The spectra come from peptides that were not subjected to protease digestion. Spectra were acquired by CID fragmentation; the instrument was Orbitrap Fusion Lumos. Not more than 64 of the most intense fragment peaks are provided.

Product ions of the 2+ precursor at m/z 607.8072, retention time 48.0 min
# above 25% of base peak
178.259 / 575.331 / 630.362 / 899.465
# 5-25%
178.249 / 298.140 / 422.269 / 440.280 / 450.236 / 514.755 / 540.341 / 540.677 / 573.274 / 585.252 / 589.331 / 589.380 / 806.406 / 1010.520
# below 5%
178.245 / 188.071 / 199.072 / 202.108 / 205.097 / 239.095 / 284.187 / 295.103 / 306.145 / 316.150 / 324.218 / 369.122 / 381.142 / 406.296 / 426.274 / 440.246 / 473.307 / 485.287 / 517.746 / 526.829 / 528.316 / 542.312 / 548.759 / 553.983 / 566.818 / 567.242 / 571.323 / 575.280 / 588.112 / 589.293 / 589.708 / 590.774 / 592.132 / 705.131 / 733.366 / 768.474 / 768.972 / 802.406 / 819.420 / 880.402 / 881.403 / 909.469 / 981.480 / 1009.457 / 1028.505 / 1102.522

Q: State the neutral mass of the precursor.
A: 1213.600 Da = 2 × (m/z − 1.00728).

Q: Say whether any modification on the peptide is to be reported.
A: No.

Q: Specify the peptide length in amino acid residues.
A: Its length is 11 residues.

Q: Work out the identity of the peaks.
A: 205.10 is y1 +W | 306.15 is y2 +T | 630.36 is y5 +PKV | 802.41 is y7 +GD | 899.47 is y8 +P | 450.24 is y8++ | 1028.51 is y9 +E | 514.76 is y9++ | 316.15 is b3 +VSE | 585.25 is b6 +PGD | 909.47 is b9 +PKV | 1010.52 is b10 +T | 298.14 is b3-H2O | 567.24 is b6-H2O | 426.27 is PKVT internal

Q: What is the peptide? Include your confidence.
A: VSEPGDPKVTW
Posterior probability: 0.99
Other contenders: none

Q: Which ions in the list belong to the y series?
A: y1, y2, y5, y7, y8 and y9.